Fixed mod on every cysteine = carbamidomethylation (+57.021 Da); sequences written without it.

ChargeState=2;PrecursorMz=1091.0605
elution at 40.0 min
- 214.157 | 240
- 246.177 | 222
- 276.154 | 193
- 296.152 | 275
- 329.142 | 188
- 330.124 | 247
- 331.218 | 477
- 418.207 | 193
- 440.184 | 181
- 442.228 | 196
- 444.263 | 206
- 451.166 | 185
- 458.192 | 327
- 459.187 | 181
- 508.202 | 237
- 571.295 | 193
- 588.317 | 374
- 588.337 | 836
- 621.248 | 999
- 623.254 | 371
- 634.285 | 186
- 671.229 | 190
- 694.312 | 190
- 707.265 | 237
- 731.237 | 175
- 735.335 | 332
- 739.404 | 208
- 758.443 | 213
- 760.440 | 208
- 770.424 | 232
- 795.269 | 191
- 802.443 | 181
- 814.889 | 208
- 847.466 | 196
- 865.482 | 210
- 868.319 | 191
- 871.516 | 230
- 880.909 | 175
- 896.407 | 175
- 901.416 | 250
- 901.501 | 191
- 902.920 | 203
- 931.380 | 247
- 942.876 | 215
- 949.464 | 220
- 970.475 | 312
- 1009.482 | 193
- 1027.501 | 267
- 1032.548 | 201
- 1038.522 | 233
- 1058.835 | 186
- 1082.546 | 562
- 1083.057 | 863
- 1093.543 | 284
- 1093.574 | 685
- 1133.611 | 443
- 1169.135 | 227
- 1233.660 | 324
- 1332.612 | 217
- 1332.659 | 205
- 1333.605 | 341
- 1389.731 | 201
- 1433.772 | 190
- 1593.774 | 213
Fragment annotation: 214.157 [a2], 246.177 [y2], 571.295 [b5-17], 588.317 [b5], 588.337 [y6], 758.443 [y8], 871.516 [y9], 970.475 [y18(2+)], 1082.546 [precursor-17(2+)], 1083.057 [precursor-17(2+) M+1], 1233.660 [y12], 1433.772 [y14], 1593.774 [b14]
Proposed peptide: QLAQFCSITTCLAVGGLDVK - good
Mods: only the fixed ones; Formula: C94H157N25O30S2; Monoisotopic mass: 2180.0970 Da; Intensity explained: 27%; Cleavages seen: 8 of 19; From protein: Probable ATP-dependent RNA helicase DDX27 (Ddx27, Q921N6); Precursor neutral mass: 2180.106 Da; Order taken from the database: Q1-L2, A3-F5, S7-I8, T9-C11, A13-V14, G15-D18, V19-K20

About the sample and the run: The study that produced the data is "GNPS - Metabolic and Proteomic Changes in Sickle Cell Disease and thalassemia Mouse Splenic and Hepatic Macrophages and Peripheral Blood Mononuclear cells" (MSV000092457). The sample under study is from Mus musculus. Enzymatic digestion was performed using trypsin. Mass spectrometer used: timsTOF Pro 2.